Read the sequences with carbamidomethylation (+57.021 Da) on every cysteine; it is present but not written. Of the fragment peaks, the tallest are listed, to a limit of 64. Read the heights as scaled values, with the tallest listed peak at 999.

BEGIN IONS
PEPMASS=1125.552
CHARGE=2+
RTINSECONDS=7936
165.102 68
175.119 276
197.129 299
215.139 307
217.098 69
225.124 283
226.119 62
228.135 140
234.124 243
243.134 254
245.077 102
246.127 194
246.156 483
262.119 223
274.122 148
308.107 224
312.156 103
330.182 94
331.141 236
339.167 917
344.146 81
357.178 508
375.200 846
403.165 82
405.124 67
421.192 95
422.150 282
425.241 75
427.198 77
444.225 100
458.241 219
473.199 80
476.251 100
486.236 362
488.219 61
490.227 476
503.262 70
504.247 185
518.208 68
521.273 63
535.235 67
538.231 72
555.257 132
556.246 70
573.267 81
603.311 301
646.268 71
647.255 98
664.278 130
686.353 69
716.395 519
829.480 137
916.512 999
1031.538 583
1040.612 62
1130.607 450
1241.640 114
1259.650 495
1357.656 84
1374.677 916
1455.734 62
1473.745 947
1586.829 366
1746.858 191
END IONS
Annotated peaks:
- y(1), 175.119
- a(2), 215.139
- b(2)-H2O, 225.124
- LN internal, 228.135
- NF-CO internal, 234.124
- b(2), 243.134
- DE internal, 245.077
- CI-CO internal, 246.127
- y(2), 246.156
- NF internal, 262.119
- CI internal, 274.122
- FC internal, 308.107
- b(3)-H2O, 339.167
- VDE internal, 344.146
- b(3), 357.178
- y(3), 375.200
- FCI internal, 421.192
- NFC internal, 422.150
- y(4)-NH3, 473.199
- a(4), 476.251
- b(4)-H2O, 486.236
- CIVD internal, 488.219
- y(4), 490.227
- b(4), 504.247
- LNFC internal, 535.235
- y(5), 603.311
- b(5)-H2O, 646.268
- b(5)-NH3, 647.255
- b(5), 664.278
- y(6), 716.395
- y(7), 829.480
- y(8), 916.512
- y(9), 1031.538
- y(10), 1130.607
- y(11)-H2O, 1241.640
- y(11), 1259.650
- y(12)-NH3, 1357.656
- y(12), 1374.677
- y(13)-H2O, 1455.734
- y(13), 1473.745
- y(14), 1586.829
- y(15), 1746.858
Possible identities:
* ELNFCIVDEVDSILIDEAR (0.99)
Theoretical neutral mass: 2249.0886 Da
Intensity explained: 86%
Bond coverage: 17 of 18
From protein: Protein translocase subunit SecA (secA, Q8RI93)

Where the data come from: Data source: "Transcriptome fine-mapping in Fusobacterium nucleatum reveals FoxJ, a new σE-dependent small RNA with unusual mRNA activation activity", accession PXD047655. The biological material was derived from Fusobacterium nucleatum subsp. nucleatum ATCC 23726. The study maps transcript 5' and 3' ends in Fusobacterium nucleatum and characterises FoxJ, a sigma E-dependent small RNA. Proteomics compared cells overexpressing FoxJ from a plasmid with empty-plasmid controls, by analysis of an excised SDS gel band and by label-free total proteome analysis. Conditions of this sample: strain: ATCC 23726; material: cells; genome: NZ_CP028109.1. Protease used: trypsin. Recorded with HCD fragmentation (instrument: Orbitrap Fusion).